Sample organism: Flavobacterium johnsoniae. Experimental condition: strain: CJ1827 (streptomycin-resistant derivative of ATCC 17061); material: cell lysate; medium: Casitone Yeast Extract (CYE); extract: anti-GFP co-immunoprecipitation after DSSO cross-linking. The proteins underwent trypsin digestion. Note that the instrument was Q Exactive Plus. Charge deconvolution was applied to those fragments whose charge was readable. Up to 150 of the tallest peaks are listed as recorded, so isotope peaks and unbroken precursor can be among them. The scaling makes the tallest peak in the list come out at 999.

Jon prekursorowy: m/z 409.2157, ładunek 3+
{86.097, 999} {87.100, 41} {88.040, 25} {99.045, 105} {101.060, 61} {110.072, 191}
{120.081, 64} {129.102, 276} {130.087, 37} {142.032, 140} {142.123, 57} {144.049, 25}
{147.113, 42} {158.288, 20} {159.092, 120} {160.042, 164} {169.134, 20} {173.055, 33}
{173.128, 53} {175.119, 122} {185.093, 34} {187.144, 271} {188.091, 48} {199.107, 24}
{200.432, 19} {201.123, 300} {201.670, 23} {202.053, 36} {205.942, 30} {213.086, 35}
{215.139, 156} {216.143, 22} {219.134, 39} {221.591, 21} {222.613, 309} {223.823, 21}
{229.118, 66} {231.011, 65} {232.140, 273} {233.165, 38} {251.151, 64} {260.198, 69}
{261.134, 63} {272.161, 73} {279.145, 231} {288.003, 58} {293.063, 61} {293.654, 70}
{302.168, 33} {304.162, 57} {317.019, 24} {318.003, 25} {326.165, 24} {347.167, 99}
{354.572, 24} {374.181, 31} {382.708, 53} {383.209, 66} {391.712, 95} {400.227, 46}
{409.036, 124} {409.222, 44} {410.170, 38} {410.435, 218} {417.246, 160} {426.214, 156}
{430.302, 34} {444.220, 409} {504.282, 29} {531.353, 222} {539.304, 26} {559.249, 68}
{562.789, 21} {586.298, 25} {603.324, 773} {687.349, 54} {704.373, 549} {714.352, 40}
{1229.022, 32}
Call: (fo)-LHFIKDPDGR (fairly high, 85%)
PTMs: formylation on the N-terminus | Molecular formula: C55H84N16O16 | Calculated mass: 1224.6251 Da | Mass error: +0.1 ppm | Backbone bonds with an ion: 7 of 9 | Residues whose order the peaks leave open: L1-H2, I4-K5
Annotation:
86.097: imm(L/I)
87.100: imm(L/I) isotope
88.040: imm(D)
110.072: imm(H)
120.081: imm(F)
175.119: y1
222.613: y4²⁺
232.140: y2
251.151: a2
261.134: b2-H2O
279.145: b2
347.167: y3
382.708: b6-H2O²⁺
391.712: b6²⁺
426.214: b3
444.220: y4
504.282: int. FIKD
559.249: y5